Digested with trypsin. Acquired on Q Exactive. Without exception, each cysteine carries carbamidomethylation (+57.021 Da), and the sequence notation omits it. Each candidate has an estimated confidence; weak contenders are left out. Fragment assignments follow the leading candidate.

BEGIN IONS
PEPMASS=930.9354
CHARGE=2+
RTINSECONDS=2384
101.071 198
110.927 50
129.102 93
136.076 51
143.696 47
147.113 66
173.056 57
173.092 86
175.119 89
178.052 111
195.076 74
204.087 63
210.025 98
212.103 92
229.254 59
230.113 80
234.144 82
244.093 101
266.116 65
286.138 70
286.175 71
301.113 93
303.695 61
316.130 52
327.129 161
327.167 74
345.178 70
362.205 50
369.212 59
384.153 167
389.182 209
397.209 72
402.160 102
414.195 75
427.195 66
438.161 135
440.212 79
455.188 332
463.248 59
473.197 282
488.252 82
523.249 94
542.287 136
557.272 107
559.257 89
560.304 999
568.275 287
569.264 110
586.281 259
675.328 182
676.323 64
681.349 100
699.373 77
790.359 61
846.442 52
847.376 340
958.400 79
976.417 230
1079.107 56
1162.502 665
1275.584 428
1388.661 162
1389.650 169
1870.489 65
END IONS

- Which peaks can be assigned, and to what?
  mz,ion
560.304,y5
1162.502,y10
1275.584,y11
847.376,y8
455.188,b5-18
568.275,b6-18
473.197,b5
586.281,b6
976.417,y9
101.071,immonium Q
675.328,y6
384.153,b4-18
1388.661,y12
542.287,y5-18
569.264,b6-17
402.160,b4
244.093,DQ internal
681.349,b7-18
129.102,y1-18
301.113,b3
212.103,QT-18 internal
173.092,TA internal
234.144,y2
230.113,QT internal
958.400,y9-18
699.373,b7
414.195,PTQS internal
327.167,PTQ internal
286.175,TAI internal
345.178,y3-17
147.113,y1
790.359,y7
463.248,y4
173.056,b2
316.130,WE internal
362.205,y3

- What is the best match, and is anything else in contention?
  GDQTAIIWEGDDPTQSK
Match confidence: 0.99

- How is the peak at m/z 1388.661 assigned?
  m/z 1388.661 corresponds to y12, i.e. the last 12 residues (IIWEGDDPTQSK), charge 1+.

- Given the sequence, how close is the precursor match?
  The error is +1.3 ppm, given a calculated m/z of 930.9341.

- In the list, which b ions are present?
  b2, b3, b4, b5, b6 and b7.